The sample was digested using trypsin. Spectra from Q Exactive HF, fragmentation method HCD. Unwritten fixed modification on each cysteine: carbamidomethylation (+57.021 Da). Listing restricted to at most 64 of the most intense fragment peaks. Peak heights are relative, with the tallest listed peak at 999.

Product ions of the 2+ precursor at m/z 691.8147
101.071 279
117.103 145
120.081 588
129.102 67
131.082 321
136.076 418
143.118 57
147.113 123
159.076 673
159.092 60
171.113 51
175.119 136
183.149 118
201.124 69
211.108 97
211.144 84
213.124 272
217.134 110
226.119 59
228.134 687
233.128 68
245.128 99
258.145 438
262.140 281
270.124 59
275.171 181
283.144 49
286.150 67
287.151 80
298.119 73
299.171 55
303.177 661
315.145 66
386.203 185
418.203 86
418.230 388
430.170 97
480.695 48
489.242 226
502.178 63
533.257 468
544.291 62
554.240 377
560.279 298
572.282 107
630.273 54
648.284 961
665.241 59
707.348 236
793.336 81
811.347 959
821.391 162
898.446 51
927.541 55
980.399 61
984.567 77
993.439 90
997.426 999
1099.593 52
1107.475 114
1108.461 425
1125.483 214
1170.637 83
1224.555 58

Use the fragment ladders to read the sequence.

The precursor sits at m/z 691.8147 with charge 2+, so the neutral mass is 1381.615 Da.

y series, C-terminal residue first, counted from water plus a proton (19.018):
y1 147.113: +128.095 = K
y2 262.140: +115.027 = D
y? 418.230: +156.090 = a gap that fits R, or G + V (order open)
y? 533.257: +115.027 = D
y? 648.284: +115.027 = tentatively D
y? 811.347: +163.063 = Y
y? 997.426: +186.079 = W
y? 1125.483: +128.057 = Q
y? 1224.555: +99.072 = V
MH+ exceeds the last y ion by 158.07, corresponding to a gap that fits A + S, or G + T (order open)

b fragments, read from the N-terminus, starting with one proton (1.007):
b2 159.076: +158.069 = a gap that fits A + S, or G + T (order open)
b3 258.145: +99.069 = V
b4 386.203: +128.058 = Q
b5 572.282: +186.079 = W

Reading, N- to C-terminus: (158.069 Da)VQWY(115.027 Da)D(156.090 Da)DK (unresolved stretches are given as masses).

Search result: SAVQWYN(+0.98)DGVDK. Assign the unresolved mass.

158.069: SA, 158.069 by calculation
115.027: N(+0.98), 115.027 by calculation
156.090: GV, 156.090 by calculation
Calculated mass 1381.615 Da; observed 1381.615 Da.

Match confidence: very high, 99%
Labelled peaks: y1 = 147.113 | y2 = 262.140 | y4 = 418.230 | y5 = 533.257 | y6 = 648.284 | y7 = 811.347 | y8 = 997.426 | y9 = 1125.483 | y10 = 1224.555 | b2 = 159.076 | b3 = 258.145 | b4 = 386.203 | b5 = 572.282 | y1-H2O = 129.102 | y6-H2O = 630.273 | y7-H2O = 793.336 | y8-NH3 = 980.399 | y9-H2O = 1107.475 | y9-NH3 = 1108.461 | y9-H2O^2 = 554.240 | a2 = 131.082 | a5 = 544.291 | int. AV-CO = 143.118 | int. AV = 171.113 | int. VQ = 228.134 | int. QW-CO = 287.151 | int. AVQ = 299.171 | int. QW = 315.145 | imm Q = 101.071 | imm Y = 136.076 | imm W = 159.092